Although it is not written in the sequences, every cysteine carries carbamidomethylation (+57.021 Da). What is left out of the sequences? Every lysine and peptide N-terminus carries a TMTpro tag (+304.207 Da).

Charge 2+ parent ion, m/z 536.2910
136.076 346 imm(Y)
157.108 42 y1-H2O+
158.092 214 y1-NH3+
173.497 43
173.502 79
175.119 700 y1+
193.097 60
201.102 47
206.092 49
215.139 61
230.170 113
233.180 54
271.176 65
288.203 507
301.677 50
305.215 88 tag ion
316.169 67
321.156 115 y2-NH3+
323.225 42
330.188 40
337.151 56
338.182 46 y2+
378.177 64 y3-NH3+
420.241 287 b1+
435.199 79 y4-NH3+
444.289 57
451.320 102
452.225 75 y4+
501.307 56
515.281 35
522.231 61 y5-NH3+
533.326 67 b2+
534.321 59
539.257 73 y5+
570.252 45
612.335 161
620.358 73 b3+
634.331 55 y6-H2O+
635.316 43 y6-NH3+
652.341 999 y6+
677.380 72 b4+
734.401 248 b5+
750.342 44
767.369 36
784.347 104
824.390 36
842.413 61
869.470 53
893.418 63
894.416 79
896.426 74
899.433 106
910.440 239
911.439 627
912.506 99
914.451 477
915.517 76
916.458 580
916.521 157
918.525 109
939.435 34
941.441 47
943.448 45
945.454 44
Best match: DLSGGYR 99%
Modified residues: only the fixed ones
Molecular formula: C40[13C]7H75N11[15N]2O15
Bonds covered: 6 of 6
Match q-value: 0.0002
Protein match: Sortilin-related VPS10 domain containing receptor 2 (Sorcs2, D3ZW09)
Protein positions: 314-320
Observed mass: 1070.567 Da

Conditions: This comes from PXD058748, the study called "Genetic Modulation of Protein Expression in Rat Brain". The sample was prepared from Rattus norvegicus. The sample: material: whole brain. Digestion protease: trypsin. Instrument: Orbitrap Fusion; fragmentation: HCD.